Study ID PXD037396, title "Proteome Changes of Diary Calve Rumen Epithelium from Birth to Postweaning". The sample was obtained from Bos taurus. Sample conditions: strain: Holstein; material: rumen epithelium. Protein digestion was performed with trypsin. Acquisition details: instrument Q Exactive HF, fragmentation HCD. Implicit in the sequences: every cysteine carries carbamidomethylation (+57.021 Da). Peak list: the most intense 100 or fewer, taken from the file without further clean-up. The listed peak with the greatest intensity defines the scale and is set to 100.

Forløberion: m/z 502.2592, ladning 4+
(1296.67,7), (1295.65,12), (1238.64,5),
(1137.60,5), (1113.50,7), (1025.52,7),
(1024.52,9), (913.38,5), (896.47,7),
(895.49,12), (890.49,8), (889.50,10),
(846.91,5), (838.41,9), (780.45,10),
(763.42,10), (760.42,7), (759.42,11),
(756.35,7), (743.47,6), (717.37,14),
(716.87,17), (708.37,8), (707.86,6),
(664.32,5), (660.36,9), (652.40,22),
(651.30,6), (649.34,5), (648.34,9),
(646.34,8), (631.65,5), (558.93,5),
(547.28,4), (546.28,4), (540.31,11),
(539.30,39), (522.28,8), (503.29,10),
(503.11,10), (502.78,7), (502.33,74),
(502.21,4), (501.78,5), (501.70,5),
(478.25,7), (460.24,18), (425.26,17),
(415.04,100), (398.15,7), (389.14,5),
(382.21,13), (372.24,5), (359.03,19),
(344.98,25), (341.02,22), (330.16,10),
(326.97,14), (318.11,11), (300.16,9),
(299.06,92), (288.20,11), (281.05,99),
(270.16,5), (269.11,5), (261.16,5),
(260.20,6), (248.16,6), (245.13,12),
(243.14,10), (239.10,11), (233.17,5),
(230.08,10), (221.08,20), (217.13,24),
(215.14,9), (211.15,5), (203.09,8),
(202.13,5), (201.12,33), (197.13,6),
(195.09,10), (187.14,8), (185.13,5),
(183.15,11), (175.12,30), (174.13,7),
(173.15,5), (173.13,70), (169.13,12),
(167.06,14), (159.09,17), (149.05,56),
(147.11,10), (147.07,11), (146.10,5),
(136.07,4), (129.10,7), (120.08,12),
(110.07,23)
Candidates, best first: {"ISIEMHGTLEDQLNHLR": "99%"}
Molecular formula: C85H140N26O28S; Precursor error: +1.3 ppm; Intensity explained: 32%; Bonds covered: 15 of 16; Species: Bos taurus; Precursor neutral mass: 2005.008 Da; Order taken from the database: E4-M5
Annotation: [(175.12, "y_1 +R"), (288.20, "y_2 +L"), (425.26, "y_3 +H"), (539.30, "y_4 +N"), (270.16, "y_4 2+"), (652.40, "y_5 +L"), (780.45, "y_6 +Q"), (895.49, "y_7 +D"), (1024.52, "y_8 +E"), (1137.60, "y_9 +L"), (1238.64, "y_10 +T"), (1295.65, "y_11 +G"), (648.34, "y_11 2+"), (716.87, "y_12 2+ +H"), (478.25, "y_12 3+"), (846.91, "y_14 2+ +EM"), (631.65, "y_16 3+ +SI"), (201.12, "b_2 +IS"), (522.28, "y_4-NH3"), (763.42, "y_6-NH3"), (382.21, "y_6-NH3 2+"), (707.86, "y_12-H2O 2+"), (708.37, "y_12-NH3 2+"), (838.41, "y_14-NH3 2+"), (547.28, "b_10-H2O 2+"), (173.13, "a_2"), (330.16, "int(SIE)"), (398.15, "int(EMH)"), (110.07, "imm H"), (174.13, "a_2 13C"), (202.13, "b_2 13C"), (540.31, "y_4 13C"), (717.37, "y_12 2+ 13C"), (1025.52, "y_8 13C")]